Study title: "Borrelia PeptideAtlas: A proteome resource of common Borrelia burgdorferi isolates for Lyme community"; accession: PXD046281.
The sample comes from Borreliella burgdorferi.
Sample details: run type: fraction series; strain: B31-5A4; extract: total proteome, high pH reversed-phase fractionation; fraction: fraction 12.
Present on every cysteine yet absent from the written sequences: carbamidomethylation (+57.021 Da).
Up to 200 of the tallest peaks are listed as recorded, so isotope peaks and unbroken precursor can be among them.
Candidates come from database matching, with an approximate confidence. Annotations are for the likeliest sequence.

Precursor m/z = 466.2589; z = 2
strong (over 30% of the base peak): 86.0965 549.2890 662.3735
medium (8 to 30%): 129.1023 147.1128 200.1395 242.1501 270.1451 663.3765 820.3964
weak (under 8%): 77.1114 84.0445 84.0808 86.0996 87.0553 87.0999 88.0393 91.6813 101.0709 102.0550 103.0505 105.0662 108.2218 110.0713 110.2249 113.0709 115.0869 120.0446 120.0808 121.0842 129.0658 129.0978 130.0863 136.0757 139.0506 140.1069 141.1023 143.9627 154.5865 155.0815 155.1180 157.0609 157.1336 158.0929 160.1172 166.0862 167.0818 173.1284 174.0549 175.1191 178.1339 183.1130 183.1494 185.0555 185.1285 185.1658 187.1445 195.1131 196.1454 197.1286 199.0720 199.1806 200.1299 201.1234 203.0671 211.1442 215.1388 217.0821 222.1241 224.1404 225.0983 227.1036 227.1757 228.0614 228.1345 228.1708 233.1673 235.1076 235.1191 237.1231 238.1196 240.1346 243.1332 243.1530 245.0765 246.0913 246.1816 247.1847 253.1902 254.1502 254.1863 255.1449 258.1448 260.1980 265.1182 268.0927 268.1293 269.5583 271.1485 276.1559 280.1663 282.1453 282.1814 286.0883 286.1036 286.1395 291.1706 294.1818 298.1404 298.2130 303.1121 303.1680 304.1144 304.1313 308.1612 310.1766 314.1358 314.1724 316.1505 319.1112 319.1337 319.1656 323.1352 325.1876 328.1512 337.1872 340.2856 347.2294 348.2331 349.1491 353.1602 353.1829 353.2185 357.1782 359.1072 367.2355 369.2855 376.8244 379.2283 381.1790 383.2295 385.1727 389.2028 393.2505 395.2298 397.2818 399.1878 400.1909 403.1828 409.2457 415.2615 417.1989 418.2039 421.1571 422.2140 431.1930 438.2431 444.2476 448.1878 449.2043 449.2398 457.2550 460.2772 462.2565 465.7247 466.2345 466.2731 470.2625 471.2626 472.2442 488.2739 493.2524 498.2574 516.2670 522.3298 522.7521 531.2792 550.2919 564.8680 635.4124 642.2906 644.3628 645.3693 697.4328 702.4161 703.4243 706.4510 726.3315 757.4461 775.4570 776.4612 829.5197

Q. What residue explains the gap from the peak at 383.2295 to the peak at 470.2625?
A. A residue mass of 87.0320, that of serine (S), matches the observed gap of 87.0330.

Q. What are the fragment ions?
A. y1 (147.11), y2 (246.18), y3 (347.23), y4 (462.26), y5 (549.29), y6 (662.37), y7 (775.46), b1 (157.06), b2 (270.15), b3 (383.23), b4 (470.26), y1-H2O (129.10), y1-NH3 (130.09), y2-H2O (228.17), y4-H2O (444.25), y5-H2O (531.28), y6-H2O (644.36), y7-H2O (757.45), y7-H2O^2 (379.23), a1 (129.07), a2 (242.15), precursor-H2O^2 (457.26), int. IS-CO (173.13), int. IS-H2O (183.11), int. SD-H2O (185.06), int. DT-H2O (199.07), int. LI-CO (199.18), int. IS (201.12), int. SD (203.07), int. DT (217.08), int. LI (227.18), int. SDT-H2O (286.10), int. ISD-H2O (298.14), int. SDT (304.11), int. ISD (316.15), int. SDTV (403.18), int. ISDT (417.20), K-NH3 immonium (84.08), L/I immonium (86.10), N immonium (87.06), D immonium (88.04), L/I immonium iso1 (87.10), a2 iso1 (243.15), y2 iso1 (247.18), b2 iso1 (271.15), y3 iso1 (348.23), int. ISDT iso1 (418.20), b4 iso1 (471.26), y5 iso1 (550.29), y6-H2O iso1 (645.37), y6 iso1 (663.38), y7 iso1 (776.46)

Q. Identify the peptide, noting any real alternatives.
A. [+42.0106]-NLISDTVK
Conf.: 99%